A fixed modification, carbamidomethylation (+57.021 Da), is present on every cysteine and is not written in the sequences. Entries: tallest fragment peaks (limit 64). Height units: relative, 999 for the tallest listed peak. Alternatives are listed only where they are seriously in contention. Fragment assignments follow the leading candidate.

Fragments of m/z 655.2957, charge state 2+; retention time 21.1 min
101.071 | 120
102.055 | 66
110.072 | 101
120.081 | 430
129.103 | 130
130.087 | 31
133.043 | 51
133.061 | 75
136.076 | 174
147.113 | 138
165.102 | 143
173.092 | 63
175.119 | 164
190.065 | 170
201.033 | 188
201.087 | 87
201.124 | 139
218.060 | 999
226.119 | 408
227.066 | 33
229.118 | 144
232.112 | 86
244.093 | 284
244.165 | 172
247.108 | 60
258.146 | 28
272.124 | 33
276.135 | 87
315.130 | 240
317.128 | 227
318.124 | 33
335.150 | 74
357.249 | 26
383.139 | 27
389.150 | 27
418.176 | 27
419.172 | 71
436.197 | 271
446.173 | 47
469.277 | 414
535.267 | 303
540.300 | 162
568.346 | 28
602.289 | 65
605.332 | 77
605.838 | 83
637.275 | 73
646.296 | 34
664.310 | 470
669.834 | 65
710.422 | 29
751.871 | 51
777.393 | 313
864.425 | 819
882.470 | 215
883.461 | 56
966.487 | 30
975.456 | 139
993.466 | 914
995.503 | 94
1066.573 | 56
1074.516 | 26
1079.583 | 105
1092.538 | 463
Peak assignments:
175.12,y1+ +R
335.15,y2+ +C
436.20,y3+ +T
535.27,y4+ +V
664.31,y5+ +E
777.39,y6+ +L
864.43,y7+ +S
993.47,y8+ +E
1092.54,y9+ +V
218.06,b2+ +GC
317.13,b3+ +V
446.17,b4+ +E
318.12,y2-NH3+
419.17,y3-NH3+
190.07,a2+
418.18,a4+
201.12,int(SL)
229.12,int(VE)
389.15,int(CVE)
102.06,immonium E
133.04,immonium C(cam)
Proposed sequence: GCVESLEVTCR (0.99)
Formula: C51H88N16O20S2; Calculated mass: 1308.5802 Da; Explained intensity: 54%; Species: Homo sapiens; Precursor neutral mass: 1308.577 Da

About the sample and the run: The sample comes from Homo sapiens. The sample: run type: fraction series; strain: Hep3B; material: cells; health: hepatocellular carcinoma; method: Q Exactive, data-dependent LC-MS/MS; fraction: fraction 20. Fragmentation | HCD.